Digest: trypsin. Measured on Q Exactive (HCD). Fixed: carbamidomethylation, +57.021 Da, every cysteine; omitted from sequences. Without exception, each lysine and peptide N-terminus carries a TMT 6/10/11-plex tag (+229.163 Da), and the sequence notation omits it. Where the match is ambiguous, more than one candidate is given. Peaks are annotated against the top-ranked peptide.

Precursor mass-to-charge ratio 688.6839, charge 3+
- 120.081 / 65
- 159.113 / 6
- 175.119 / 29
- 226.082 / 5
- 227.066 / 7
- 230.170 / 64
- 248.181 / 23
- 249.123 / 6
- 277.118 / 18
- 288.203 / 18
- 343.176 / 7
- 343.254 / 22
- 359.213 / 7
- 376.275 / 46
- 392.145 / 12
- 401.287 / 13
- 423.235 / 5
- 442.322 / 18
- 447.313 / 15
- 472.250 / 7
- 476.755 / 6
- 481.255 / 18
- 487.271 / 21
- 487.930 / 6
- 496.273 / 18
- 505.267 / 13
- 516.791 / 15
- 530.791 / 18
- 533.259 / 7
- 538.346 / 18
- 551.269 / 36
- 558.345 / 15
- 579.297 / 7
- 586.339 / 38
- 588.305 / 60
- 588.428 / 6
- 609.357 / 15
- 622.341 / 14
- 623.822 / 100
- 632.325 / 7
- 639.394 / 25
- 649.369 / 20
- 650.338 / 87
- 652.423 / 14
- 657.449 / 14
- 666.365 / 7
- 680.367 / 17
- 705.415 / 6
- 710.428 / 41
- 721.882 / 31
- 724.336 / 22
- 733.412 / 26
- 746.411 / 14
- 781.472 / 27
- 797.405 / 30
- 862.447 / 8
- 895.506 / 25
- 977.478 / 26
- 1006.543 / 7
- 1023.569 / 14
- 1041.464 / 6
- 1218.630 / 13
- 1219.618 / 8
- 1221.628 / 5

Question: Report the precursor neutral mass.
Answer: Multiplying (m/z − 1.00728) by 3 gives a neutral mass of 2063.030 Da.

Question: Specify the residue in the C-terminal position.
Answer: R, that is, arginine.

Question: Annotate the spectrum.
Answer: immonium F = 120.081; y1+ = 175.119; whole tag = 230.170; y2+ = 288.203; int. FED = 392.145; y3+ = 401.287; int. ATHL = 423.235; b3-CH4SO+ = 487.271; y13+++ = 505.267; b3-H2O+ = 533.259; y4+ = 538.346; b3+ = 551.269; b4-CH4SO+ = 586.339; a4+ = 622.341; b4-H2O+ = 632.325; y5+ = 639.394; b4+ = 650.338; y6+ = 710.428; b5-CH4SO+ = 733.412; y7+ = 781.472; b5+ = 797.405; b6-CH4SO+ = 862.447; y8+ = 895.506; b7-CH4SO+ = 977.478; y9-NH3+ = 1006.543; y9+ = 1023.569

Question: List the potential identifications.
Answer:
  M(ox)SSVFEDQNAATHLIR (near certain, 99%)